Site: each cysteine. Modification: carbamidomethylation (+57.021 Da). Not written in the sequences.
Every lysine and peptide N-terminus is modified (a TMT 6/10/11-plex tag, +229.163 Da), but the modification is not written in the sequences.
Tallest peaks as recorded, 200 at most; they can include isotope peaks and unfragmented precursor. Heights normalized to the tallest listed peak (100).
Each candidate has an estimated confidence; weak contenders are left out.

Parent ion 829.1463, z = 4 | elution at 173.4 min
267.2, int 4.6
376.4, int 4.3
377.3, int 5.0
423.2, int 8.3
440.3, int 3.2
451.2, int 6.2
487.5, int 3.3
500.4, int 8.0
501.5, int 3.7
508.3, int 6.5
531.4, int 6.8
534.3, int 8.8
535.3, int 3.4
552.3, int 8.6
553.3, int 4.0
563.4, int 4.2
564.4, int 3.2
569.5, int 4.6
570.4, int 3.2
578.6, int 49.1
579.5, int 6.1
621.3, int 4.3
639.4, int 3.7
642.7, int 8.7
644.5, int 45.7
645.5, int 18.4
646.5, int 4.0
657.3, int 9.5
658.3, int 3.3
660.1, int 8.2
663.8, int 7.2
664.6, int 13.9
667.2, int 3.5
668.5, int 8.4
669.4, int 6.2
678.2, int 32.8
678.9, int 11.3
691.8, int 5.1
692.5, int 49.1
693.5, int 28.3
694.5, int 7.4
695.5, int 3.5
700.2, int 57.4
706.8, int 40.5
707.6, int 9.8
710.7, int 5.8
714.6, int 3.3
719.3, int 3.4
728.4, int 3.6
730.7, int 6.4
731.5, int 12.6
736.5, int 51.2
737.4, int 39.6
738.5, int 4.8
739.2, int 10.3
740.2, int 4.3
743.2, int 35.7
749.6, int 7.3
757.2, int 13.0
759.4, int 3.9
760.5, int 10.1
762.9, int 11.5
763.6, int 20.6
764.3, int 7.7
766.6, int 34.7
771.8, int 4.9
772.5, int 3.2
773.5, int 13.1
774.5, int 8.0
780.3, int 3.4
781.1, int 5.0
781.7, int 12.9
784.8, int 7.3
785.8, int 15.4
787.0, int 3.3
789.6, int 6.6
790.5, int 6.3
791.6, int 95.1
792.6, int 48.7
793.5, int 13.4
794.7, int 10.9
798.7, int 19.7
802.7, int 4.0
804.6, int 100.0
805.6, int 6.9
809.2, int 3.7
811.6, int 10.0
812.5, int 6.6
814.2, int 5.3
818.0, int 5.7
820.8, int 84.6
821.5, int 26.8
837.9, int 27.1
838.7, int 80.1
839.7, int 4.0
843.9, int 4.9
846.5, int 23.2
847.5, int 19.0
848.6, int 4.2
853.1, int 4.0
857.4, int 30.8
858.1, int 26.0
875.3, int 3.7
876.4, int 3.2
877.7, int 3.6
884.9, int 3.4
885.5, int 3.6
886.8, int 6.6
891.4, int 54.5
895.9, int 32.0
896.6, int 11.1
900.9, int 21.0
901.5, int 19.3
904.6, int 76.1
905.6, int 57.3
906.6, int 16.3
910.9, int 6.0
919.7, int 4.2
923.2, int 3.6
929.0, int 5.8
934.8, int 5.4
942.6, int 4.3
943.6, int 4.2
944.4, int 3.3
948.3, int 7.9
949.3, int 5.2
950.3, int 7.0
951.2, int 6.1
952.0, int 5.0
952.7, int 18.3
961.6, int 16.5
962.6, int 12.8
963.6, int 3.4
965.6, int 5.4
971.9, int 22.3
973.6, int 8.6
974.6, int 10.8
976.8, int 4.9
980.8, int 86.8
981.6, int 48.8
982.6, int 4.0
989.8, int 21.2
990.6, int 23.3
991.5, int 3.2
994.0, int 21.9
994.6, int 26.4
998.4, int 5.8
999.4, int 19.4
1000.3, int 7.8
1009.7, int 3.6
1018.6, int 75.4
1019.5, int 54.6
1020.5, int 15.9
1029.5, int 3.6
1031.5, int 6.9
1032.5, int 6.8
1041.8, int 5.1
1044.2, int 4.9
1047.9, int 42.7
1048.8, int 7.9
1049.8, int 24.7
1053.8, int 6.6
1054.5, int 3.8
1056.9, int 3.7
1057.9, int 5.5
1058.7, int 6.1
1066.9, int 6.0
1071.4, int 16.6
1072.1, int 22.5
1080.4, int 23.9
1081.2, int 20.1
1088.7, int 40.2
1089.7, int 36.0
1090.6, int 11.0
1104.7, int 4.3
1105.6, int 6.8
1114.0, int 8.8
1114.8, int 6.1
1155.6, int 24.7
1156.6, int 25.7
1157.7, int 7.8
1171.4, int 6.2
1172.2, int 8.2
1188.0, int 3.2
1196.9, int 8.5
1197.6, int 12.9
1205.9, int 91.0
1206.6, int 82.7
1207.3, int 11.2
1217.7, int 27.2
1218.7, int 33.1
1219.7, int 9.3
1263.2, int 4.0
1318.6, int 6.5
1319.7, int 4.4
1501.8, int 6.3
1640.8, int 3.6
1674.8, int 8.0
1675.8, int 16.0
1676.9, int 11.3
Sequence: FWEVISD[-18.0106]EHGIDPTGTYHGDSDLQLDR
Est. probability: 0.50
Runners-up: FWEVIS[-18.0106]DEHGIDPTGTYHGDSDLQLDR 0.35
Neutral mass: 3312.556 Da
Ion assignments (first sequence): y4 at 531.4, y5 at 644.5, y6 at 759.4, y7 at 846.5, y8 at 961.6, y9 at 1018.6, y10 at 1155.6, y10(2+) at 578.6, y11 at 1318.6, y11(2+) at 660.1, y13(2+) at 739.2, y15 at 1674.8, y15(2+) at 837.9, y16(2+) at 895.9, y18(2+) at 980.8, y19(3+) at 700.2, y22(2+) at 1205.9, b1 at 377.3, b2 at 563.4, b3 at 692.5, b4 at 791.6, b5 at 904.6, b7 at 1088.7, b8 at 1217.7, b9(2+) at 678.2, b10(2+) at 706.8, b11(2+) at 762.9, b12(2+) at 820.8, b17(2+) at 1080.4, b4-H2O at 773.5, b16-H2O(2+) at 989.8, a3 at 664.6, y5 isotope at 645.5, b3 isotope at 693.5, b4-H2O isotope at 774.5, b4 isotope at 792.6, y8 isotope at 962.6, y9 isotope at 1019.5, y11 isotope at 1319.7

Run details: The sample originates from Homo sapiens. The sample: run type: fraction series; strain: Jurkat; material: cells; health: T-cell acute lymphoblastic leukemia cell line; time: 4 hours; tmt channels: vehicle (DMSO) x3, ALV1 1 µM, ALV2 1 µM; fraction: 20. Digest: trypsin. Instrument used: Orbitrap Fusion Lumos. Fragmentation used: CID. Low-resolution MS/MS; allow 0.5 m/z on fragment masses.